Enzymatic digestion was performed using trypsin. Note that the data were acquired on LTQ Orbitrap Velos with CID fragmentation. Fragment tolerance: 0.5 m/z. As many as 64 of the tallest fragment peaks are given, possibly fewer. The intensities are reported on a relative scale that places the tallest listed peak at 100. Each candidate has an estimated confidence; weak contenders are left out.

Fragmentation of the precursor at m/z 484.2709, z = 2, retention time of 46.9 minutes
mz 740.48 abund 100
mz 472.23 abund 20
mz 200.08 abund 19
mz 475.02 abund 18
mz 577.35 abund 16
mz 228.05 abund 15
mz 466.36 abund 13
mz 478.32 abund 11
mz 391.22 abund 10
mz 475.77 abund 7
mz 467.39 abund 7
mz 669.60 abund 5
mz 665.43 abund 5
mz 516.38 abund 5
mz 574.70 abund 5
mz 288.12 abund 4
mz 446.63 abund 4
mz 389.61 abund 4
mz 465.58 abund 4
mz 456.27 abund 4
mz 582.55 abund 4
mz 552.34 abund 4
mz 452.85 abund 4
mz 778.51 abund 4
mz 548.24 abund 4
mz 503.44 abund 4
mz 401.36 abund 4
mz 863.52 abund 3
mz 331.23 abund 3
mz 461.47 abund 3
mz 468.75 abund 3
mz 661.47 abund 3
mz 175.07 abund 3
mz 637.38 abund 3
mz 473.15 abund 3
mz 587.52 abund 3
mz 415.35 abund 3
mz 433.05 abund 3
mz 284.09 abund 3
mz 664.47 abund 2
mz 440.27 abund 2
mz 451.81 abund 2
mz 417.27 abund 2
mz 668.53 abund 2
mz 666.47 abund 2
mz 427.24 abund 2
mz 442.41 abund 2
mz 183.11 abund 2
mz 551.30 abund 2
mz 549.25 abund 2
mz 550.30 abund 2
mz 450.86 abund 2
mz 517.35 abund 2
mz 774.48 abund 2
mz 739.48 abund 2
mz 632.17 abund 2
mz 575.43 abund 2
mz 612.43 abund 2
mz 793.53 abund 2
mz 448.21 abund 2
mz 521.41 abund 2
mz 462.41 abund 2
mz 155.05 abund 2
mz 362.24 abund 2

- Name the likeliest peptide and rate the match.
  NIYVFGVR
Probability correct: 99%
Lower-ranked matches: none

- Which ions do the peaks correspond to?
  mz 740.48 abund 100 y6
mz 472.23 abund 20 b4-18
mz 200.08 abund 19 a2
mz 475.02 abund 18 precursor-18^2+
mz 577.35 abund 16 y5
mz 228.05 abund 15 b2
mz 466.36 abund 13 n/a
mz 478.32 abund 11 y4
mz 391.22 abund 10 b3
mz 475.77 abund 7 n/a
mz 467.39 abund 7 n/a
mz 669.60 abund 5 n/a
mz 665.43 abund 5 n/a
mz 516.38 abund 5 n/a
mz 574.70 abund 5 n/a
mz 288.12 abund 4 n/a
mz 446.63 abund 4 n/a
mz 389.61 abund 4 n/a
mz 465.58 abund 4 n/a
mz 456.27 abund 4 n/a
mz 582.55 abund 4 n/a
mz 552.34 abund 4 n/a
mz 452.85 abund 4 n/a
mz 778.51 abund 4 n/a
mz 548.24 abund 4 n/a
mz 503.44 abund 4 n/a
mz 401.36 abund 4 n/a
mz 863.52 abund 3 n/a
mz 331.23 abund 3 y3
mz 461.47 abund 3 n/a
mz 468.75 abund 3 n/a
mz 661.47 abund 3 n/a
mz 175.07 abund 3 y1
mz 637.38 abund 3 b5
mz 473.15 abund 3 b4-18 M+1
mz 587.52 abund 3 n/a
mz 415.35 abund 3 n/a
mz 433.05 abund 3 n/a
mz 284.09 abund 3 n/a
mz 664.47 abund 2 n/a
mz 440.27 abund 2 n/a
mz 451.81 abund 2 n/a
mz 417.27 abund 2 n/a
mz 668.53 abund 2 n/a
mz 666.47 abund 2 n/a
mz 427.24 abund 2 y7^2+
mz 442.41 abund 2 n/a
mz 183.11 abund 2 n/a
mz 551.30 abund 2 n/a
mz 549.25 abund 2 n/a
mz 550.30 abund 2 n/a
mz 450.86 abund 2 n/a
mz 517.35 abund 2 n/a
mz 774.48 abund 2 n/a
mz 739.48 abund 2 n/a
mz 632.17 abund 2 n/a
mz 575.43 abund 2 n/a
mz 612.43 abund 2 n/a
mz 793.53 abund 2 n/a
mz 448.21 abund 2 n/a
mz 521.41 abund 2 n/a
mz 462.41 abund 2 n/a
mz 155.05 abund 2 n/a
mz 362.24 abund 2 n/a

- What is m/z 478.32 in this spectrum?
  The signal at m/z 478.32 corresponds to y4, namely the last 4 residues (FGVR), charge 1+.